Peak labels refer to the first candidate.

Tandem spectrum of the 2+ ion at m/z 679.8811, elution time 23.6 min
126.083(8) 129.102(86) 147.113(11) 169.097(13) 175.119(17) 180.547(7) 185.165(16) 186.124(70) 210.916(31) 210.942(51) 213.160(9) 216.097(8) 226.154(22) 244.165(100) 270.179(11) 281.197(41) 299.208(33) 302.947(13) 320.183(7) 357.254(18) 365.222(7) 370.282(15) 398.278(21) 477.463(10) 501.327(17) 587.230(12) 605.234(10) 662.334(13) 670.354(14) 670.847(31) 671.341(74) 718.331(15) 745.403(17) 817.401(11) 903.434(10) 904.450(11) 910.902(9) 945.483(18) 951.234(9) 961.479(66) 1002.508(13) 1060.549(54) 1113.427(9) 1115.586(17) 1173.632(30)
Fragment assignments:
129.102: y1-H2O
147.113: y1
169.097: b2-NH3
185.165: int. LV-CO
186.124: b2
213.160: int. LV
226.154: y2-H2O
244.165: y2
281.197: b3-H2O
299.208: b3
357.254: y3
370.282: a4
398.278: b4
745.403: y7
903.434: b9
961.479: y9
1002.508: b10
1060.549: y10
1115.586: b11
1173.632: y11
Putative peptide: GKLVSESSDVLPK (99%)
Modified residues: none; Elemental formula: C59H103N15O21; Calculated mass: 1357.7453 Da; Mass error: +1.7 ppm; Explained intensity: 61%; From protein: Keratin, type II cytoskeletal 8 (KRT8, P05787); Residues: 471-483; Organism: Homo sapiens; Termini: one end was not made by the enzyme; Order not fixed by the main ion series: G1-K2, S5-E6, S7-D9

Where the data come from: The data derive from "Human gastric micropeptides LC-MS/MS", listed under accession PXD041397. Sample from Homo sapiens. Proteolysis was carried out with trypsin. The spectra were recorded on Orbitrap Fusion Lumos.